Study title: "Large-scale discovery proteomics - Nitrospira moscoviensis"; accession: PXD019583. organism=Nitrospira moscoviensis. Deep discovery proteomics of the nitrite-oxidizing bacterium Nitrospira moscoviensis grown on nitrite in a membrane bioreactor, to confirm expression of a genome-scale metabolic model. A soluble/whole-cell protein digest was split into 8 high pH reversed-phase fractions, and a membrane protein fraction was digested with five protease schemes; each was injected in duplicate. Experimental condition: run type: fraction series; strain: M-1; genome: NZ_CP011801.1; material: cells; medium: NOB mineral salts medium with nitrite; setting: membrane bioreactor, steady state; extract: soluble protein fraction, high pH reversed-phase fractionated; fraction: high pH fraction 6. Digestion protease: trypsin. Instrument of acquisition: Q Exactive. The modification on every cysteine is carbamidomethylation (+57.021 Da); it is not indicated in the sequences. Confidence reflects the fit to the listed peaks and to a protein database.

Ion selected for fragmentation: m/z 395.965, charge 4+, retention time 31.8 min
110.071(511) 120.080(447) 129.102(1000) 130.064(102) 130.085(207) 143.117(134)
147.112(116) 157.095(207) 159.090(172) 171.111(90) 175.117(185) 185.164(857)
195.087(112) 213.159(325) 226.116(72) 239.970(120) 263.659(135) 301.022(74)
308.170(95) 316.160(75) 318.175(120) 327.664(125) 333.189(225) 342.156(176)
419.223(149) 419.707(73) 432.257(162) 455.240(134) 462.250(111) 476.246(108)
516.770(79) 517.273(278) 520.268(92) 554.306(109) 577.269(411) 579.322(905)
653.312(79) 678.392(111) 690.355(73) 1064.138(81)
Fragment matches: {"y1 +K": 147.112, "y2 +W": 333.189, "y4 +PS": 517.273, "y9^2": 516.770, "b2 +IG": 171.111, "b10^2": 476.246, "y1-H2O": 129.102, "y1-NH3": 130.085, "y2-NH3": 316.160, "a2": 143.117, "GHL internal": 308.170, "H immonium": 110.071, "W immonium": 159.090}
Best hit: IGVAAHHAGHLPSWK
ID confidence: 0.90
Matched intensity: 36% | Cleavages seen: 6 of 14 | Protein match: Putative Helicase (C-terminal) (NITMOv2_2415, A0A0K2GCZ6) | Species: Nitrospira moscoviensis | Order taken from the database: I1-G2, V3-H6, H7-H10, P12-S13